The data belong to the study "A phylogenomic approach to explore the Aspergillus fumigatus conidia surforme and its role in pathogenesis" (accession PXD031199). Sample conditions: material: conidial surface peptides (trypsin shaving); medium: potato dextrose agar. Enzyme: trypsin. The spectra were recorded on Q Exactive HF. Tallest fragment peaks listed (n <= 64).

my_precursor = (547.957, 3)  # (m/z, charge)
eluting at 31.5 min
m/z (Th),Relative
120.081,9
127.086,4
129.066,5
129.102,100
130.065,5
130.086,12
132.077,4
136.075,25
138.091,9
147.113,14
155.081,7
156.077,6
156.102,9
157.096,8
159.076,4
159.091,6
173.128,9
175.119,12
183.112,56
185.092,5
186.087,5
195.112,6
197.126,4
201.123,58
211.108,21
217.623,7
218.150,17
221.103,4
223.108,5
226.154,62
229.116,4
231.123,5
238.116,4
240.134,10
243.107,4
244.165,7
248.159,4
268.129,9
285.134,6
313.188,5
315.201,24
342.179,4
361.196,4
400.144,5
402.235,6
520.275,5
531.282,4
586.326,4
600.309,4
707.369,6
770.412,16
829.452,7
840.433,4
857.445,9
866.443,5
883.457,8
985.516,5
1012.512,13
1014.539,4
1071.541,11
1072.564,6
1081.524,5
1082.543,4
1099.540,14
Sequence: EVGGQSAVRGAVESPKA (confidence 90%)
PTMs: none | Calculated mass: 1640.8482 Da | Share of listed intensity explained: 25% | Bonds covered: 7 of 16 | Precursor neutral mass: 1640.849 Da | Residues whose order the peaks leave open: E1-V2, G3-Q5, S6-A11, K16-A17
Explained peaks: 201.123 a2, 211.108 b2-H2O, 218.150 y2, 229.116 b2, 243.107 internal GGQ, 268.129 b3-H2O, 313.188 internal SPK, 315.201 y3, 342.179 internal VGGQ, 402.235 y4, 531.282 y5, 586.326 y12++, 707.369 y15++, 866.443 b9-H2O, 1012.512 b11